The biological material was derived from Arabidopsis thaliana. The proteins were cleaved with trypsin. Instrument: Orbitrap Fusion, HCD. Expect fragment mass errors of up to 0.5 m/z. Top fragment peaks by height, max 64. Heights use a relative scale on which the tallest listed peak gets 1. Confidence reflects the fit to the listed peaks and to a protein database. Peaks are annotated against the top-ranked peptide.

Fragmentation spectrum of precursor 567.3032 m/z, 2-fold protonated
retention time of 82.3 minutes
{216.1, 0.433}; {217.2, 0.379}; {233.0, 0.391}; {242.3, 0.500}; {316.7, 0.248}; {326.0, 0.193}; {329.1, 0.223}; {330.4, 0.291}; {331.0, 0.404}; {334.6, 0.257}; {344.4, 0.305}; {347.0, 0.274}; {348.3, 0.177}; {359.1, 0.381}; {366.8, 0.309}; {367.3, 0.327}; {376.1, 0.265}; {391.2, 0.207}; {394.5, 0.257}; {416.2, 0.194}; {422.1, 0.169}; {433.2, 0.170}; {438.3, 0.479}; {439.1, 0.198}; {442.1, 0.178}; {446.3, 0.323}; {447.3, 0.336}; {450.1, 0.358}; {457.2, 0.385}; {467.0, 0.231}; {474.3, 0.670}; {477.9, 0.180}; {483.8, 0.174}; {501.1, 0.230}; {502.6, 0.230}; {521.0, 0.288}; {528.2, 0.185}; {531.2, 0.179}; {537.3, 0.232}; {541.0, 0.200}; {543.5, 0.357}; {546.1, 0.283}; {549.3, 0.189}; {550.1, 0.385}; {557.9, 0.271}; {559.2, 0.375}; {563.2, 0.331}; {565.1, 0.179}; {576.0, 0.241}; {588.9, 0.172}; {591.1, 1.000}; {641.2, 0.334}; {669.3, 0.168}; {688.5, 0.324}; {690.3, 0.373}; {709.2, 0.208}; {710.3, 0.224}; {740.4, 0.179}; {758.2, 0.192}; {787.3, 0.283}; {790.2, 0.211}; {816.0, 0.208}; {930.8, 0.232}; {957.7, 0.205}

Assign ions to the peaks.
591.1 -> b5, 559.2 -> precursor-NH3²⁺, 690.3 -> y7, 543.5 -> y6, 688.5 -> b6, 446.3 -> y5, 787.3 -> b7, 347.0 -> y4, 957.7 -> b9, 416.2 -> a4

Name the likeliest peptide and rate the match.
  ISGWFPVLGAS (confident)

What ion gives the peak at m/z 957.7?
m/z 957.7 is due to b9, that is, the first 9 residues (ISGWFPVLG), charge 1+.

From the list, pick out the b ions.
b5, b6, b7 and b9.